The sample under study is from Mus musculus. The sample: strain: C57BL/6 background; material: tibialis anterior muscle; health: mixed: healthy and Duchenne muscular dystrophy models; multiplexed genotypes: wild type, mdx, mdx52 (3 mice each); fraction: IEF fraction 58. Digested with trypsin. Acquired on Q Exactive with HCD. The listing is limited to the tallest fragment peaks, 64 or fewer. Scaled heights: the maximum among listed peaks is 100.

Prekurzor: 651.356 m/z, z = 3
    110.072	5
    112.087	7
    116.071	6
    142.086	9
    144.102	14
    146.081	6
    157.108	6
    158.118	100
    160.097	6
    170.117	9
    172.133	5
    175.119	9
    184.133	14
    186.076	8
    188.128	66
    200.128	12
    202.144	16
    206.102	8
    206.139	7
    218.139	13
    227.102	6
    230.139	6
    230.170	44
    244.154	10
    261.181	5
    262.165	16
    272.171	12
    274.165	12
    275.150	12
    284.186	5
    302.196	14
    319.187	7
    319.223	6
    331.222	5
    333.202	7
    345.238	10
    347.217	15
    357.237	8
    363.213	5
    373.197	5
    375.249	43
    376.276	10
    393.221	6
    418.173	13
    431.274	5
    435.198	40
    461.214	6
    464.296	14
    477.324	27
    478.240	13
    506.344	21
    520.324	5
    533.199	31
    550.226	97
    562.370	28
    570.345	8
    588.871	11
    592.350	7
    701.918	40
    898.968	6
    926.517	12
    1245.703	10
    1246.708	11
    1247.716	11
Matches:
1. RYDDPEVQK[+229.1629]DTK[+229.1629] (99%)
Elemental formula: C79[13C]8H140N20[15N]2O28
Monoisotopic mass: 1951.0417 Da
Intensity explained: 33%
Species: Mus musculus
Observed mass: 1951.046 Da
Residues the ladder does not order: R1-D3, P5-E6, V7-K9
What each peak is:
y1: 376.276
y2: 477.324
y3: 592.350
y6^2+: 588.871
y8^2+: 701.918
b3: 435.198
b4: 550.226
b3-NH3: 418.173
b4-NH3: 533.199
int(PEVQK[+229.1629]D): 926.517
R-NH3 immonium: 112.087
intact tag: 230.170